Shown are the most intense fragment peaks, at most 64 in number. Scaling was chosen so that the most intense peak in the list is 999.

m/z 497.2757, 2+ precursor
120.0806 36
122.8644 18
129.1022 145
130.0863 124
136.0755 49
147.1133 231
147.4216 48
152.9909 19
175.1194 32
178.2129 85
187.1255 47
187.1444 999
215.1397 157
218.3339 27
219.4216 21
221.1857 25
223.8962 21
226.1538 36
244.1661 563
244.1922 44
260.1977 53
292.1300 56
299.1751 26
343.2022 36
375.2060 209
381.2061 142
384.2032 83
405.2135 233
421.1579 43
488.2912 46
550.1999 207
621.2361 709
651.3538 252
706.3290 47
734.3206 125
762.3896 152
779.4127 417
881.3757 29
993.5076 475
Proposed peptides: {"TLQYIMPK": "99%"}
Chemical formula: C46H76N10O12S
Theoretical neutral mass: 992.5365 Da
Cleavages seen: 6 of 7
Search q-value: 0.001
Source protein: Uncharacterized protein LOC113496731 (LOC113496731, A0A7E5VU32)
Residues: 551-558
Organism: Trichoplusia ni
Neutral mass: 992.537 Da
Order not shown by the fragments: T1-L2
Ion assignments:
187.14 → a2
244.17 → y2
779.41 → y6
651.35 → y5
405.21 → internal LQY
147.11 → y1
375.21 → y3
215.14 → b2
762.39 → y6-NH3
129.10 → y1-H2O
130.09 → y1-NH3
292.13 → internal QY
136.08 → immonium Y
488.29 → y4
343.20 → b3
226.15 → y2-H2O

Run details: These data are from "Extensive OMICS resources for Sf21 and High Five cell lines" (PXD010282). Organisms in this study: Spodoptera frugiperda and Trichoplusia ni. Recorded for this sample: strain: High Five; material: cells; extract: tryptic peptides, high pH reversed-phase prefractionated; method: MaxQuant Andromeda peak list, HCD FTMS. Protease: trypsin. Fragment m/z values are singly charged equivalents where a charge could be assigned, and as recorded otherwise.